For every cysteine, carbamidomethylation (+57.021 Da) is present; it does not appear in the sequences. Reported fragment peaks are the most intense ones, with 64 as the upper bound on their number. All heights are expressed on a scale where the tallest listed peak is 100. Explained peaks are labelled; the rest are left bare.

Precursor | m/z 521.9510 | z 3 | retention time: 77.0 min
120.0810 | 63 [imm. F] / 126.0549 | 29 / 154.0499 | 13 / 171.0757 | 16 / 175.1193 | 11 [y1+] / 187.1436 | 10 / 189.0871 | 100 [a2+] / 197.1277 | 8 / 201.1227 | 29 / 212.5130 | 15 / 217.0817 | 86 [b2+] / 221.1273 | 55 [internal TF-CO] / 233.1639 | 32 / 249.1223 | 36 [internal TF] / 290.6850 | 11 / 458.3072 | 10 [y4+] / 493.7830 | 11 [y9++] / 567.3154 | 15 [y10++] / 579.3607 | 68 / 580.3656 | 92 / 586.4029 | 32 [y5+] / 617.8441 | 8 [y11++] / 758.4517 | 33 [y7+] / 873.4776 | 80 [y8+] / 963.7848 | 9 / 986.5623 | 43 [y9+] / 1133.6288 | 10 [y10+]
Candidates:
1) SEITFIDGDKGILR, probability 0.99
Modified residues: none; Chemical formula: C69H114N18O23; Calculated monoisotopic mass: 1562.8304 Da; Precursor error: +0.5 ppm; Share of listed intensity explained: 64%; Bonds covered: 9 of 13; Order not shown by the fragments: S1-E2, G8-D9, G11-L13

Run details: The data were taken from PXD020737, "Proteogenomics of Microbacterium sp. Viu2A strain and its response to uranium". Material from Microbacterium sp. was analysed. Proteins separated briefly by SDS-PAGE, excised as polyacrylamide bands, trypsin-digested; peptides analysed by nanoLC-MS/MS on a Q Exactive HF with a 180-min gradient. Sample conditions: strain: Viu2A. Digestion of the proteins employed trypsin. What were the spectra measured on? Q Exactive HF.